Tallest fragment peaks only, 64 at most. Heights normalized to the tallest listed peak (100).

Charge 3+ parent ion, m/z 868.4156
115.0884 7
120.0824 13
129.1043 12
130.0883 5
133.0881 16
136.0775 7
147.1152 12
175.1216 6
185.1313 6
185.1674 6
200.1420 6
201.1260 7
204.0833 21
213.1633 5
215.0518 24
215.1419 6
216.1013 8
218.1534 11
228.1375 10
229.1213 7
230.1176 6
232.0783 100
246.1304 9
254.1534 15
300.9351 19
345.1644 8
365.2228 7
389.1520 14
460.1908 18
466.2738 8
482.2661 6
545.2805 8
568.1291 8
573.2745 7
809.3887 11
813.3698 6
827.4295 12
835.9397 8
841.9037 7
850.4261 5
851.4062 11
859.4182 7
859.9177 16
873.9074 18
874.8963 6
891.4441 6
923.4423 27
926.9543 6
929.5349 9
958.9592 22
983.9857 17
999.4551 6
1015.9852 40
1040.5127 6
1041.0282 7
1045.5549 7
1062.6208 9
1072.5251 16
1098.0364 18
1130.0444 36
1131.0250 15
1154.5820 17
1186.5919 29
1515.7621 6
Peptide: AC(+57.02)IDLNAVEFNRPM(+15.99)EETMTFAK
Confidence: 0.55
Close rivals: AC(+57.02)IDLNAVEFNRPMEETM(+15.99)TFAK (prob. 0.45)
Organism: Brochothrix thermosphacta
Interpreted peaks for the leading candidate: 147.1152 = y1 | 218.1534 = y2 | 365.2228 = y3 | 466.2738 = y4 | 809.3887 = y13++ | 873.9074 = y14++ | 923.4423 = y15++ | 958.9592 = y16++ | 1015.9852 = y17++ | 1072.5251 = y18++ | 1130.0444 = y19++ | 1186.5919 = y20++ | 232.0783 = b2 | 345.1644 = b3 | 460.1908 = b4 | 573.2745 = b5 | 129.1043 = y1-H2O | 130.0883 = y1-NH3 | 200.1420 = y2-H2O | 201.1260 = y2-NH3 | 841.9037 = y14-CH4SO++ | 891.4441 = y15-CH4SO++ | 983.9857 = y17-CH4SO++ | 1098.0364 = y19-CH4SO++ | 1154.5820 = y20-CH4SO++ | 204.0833 = a2 | 545.2805 = a5 | 228.1375 = int LN | 229.1213 = int ID | 389.1520 = int C(+57.02)ID | 120.0824 = immonium F

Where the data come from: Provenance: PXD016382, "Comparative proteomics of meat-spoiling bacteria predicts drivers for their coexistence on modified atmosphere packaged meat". Sample conditions: material: bacterial cells; medium: meat simulation medium; time: exponential growth phase. Proteins were subjected to digestion with trypsin. Run on Q Exactive HF-X, fragmented with HCD.